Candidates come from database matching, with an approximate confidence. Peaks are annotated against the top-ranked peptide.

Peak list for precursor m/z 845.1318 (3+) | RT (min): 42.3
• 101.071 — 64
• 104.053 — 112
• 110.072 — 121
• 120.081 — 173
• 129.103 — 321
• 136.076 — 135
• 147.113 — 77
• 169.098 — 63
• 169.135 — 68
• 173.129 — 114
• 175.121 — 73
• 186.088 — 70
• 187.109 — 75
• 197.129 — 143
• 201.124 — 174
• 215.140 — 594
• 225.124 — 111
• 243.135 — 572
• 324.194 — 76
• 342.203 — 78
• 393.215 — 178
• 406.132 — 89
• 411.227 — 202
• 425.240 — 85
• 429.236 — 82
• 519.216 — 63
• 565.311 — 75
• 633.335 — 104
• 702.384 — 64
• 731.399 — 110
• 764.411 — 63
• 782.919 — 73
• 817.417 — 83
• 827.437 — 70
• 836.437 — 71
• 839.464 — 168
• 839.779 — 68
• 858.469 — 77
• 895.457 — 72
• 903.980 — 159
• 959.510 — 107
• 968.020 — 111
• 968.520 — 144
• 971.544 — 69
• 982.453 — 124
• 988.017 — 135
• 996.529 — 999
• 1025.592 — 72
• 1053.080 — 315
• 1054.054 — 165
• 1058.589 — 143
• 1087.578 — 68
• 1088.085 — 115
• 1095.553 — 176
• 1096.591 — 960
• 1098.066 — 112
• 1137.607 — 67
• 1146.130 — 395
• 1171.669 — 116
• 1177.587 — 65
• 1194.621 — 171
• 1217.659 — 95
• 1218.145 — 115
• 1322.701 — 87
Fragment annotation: y(1) (147.113); y(5) (633.335); y(8) (982.453); y(9) (1095.553); y(10) (1194.621); y(11) (1322.701); y(13)++ (782.919); y(14)++ (839.464); y(15)++ (903.980); y(16)++ (968.020); y(17)++ (996.529); y(18)++ (1053.080); y(19)++ (1096.591); y(19)+++ (731.399); y(20)++ (1146.130); y(20)+++ (764.411); b(2) (243.135); b(3) (342.203); b(4) (429.236); y(1)-H2O (129.103); y(10)-NH3 (1177.587); y(15)-NH3++ (895.457); y(16)-NH3++ (959.510); y(17)-NH3++ (988.017); y(19)-H2O++ (1087.578); y(19)-NH3++ (1088.085); y(20)-NH3++ (1137.607); b(2)-H2O (225.124); b(3)-H2O (324.194); b(4)-H2O (411.227); a(2) (215.140); internal-VS-H2O (169.098); internal-SL-CO (173.129); internal-GQ (186.088); internal-VS (187.109); internal-SL (201.124); imm. Q (101.071); imm. F (120.081); y(16)++ M+1 (968.520)
First choice: ELVSLGQELELKVLSFDRDSQK (confidence 99%)
Modified residues: none; Formula: C111H185N29O38; Theoretical neutral mass: 2532.3435 Da; Precursor error: +11.8 ppm; Cleavages seen: 14 of 21; Protein match: Small ribosomal subunit protein bS1 (rpsA, Q726F8); Location: 249-270; Organism: Nitratidesulfovibrio vulgaris; Measured neutral mass: 2532.374 Da; Order not shown by the fragments: E1-L2, E10-L11, S15-D17, R18-Q21

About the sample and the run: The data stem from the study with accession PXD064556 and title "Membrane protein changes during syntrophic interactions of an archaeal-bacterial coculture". Organisms in this study: Nitratidesulfovibrio vulgaris str. Hildenborough and Methanococcus maripaludis S2. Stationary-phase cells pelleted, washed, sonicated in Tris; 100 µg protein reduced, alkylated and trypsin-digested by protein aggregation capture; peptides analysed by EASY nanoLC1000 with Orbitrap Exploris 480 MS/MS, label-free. Recorded for this sample: material: whole cells; medium: CCMA medium, anaerobic, 37 °C; time: stationary phase. The protease used was trypsin. Setup: Orbitrap Exploris 480, HCD.